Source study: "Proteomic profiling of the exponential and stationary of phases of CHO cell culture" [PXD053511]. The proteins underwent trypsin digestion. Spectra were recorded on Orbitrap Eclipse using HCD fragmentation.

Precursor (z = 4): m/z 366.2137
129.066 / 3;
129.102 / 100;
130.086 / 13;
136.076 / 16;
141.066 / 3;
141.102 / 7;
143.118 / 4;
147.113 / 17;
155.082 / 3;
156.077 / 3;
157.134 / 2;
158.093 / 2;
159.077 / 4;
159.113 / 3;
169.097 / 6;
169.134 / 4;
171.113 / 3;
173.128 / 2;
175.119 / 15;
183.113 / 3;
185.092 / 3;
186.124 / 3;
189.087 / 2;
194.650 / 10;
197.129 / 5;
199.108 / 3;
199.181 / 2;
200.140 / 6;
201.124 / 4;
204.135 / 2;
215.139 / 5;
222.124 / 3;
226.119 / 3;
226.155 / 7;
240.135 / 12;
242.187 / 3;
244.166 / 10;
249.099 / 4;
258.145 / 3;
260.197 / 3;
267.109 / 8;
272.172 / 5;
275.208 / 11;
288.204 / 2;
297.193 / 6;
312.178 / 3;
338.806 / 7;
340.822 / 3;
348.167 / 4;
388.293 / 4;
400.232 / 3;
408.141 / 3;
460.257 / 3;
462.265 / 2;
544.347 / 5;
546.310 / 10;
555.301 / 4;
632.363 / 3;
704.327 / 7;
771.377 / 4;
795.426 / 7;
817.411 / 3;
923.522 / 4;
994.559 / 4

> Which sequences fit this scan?
LEKPAKYEDIKK (99%)

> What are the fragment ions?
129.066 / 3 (n/a);
129.102 / 100 (y1-H2O);
130.086 / 13 (y1-NH3);
136.076 / 16 (imm. Y);
141.066 / 3 (n/a);
141.102 / 7 (n/a);
143.118 / 4 (n/a);
147.113 / 17 (y1);
155.082 / 3 (n/a);
156.077 / 3 (n/a);
157.134 / 2 (n/a);
158.093 / 2 (n/a);
159.077 / 4 (n/a);
159.113 / 3 (n/a);
169.097 / 6 (n/a);
169.134 / 4 (n/a);
171.113 / 3 (n/a);
173.128 / 2 (n/a);
175.119 / 15 (n/a);
183.113 / 3 (n/a);
185.092 / 3 (n/a);
186.124 / 3 (n/a);
189.087 / 2 (n/a);
194.650 / 10 (y3^2);
197.129 / 5 (n/a);
199.108 / 3 (n/a);
199.181 / 2 (n/a);
200.140 / 6 (n/a);
201.124 / 4 (n/a);
204.135 / 2 (n/a);
215.139 / 5 (a2);
222.124 / 3 (n/a);
226.119 / 3 (n/a);
226.155 / 7 (n/a);
240.135 / 12 (n/a);
242.187 / 3 (n/a);
244.166 / 10 (n/a);
249.099 / 4 (n/a);
258.145 / 3 (n/a);
260.197 / 3 (n/a);
267.109 / 8 (n/a);
272.172 / 5 (n/a);
275.208 / 11 (y2);
288.204 / 2 (n/a);
297.193 / 6 (int. KPA);
312.178 / 3 (n/a);
338.806 / 7 (n/a);
340.822 / 3 (n/a);
348.167 / 4 (n/a);
388.293 / 4 (y3);
400.232 / 3 (n/a);
408.141 / 3 (int. YED);
460.257 / 3 (int. PAKY);
462.265 / 2 (y7^2);
544.347 / 5 (n/a);
546.310 / 10 (y9^2);
555.301 / 4 (n/a);
632.363 / 3 (y5);
704.327 / 7 (int. PAKYED);
771.377 / 4 (n/a);
795.426 / 7 (y6);
817.411 / 3 (n/a);
923.522 / 4 (y7);
994.559 / 4 (y8)

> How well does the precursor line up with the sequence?
A theoretical m/z of 366.2132 puts the error at +1.2 ppm.

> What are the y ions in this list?
y1, y2, y3, y5, y6, y7, y8 and y9.

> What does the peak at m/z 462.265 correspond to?
That peak, m/z 462.265, is y7^2: the last 7 residues (KYEDIKK), charge 2+.

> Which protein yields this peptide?
Glyceraldehyde-3-phosphate dehydrogenase (GAPDH, P17244), residues 247 to 258; the same sequence is also encoded elsewhere (other genes: 20).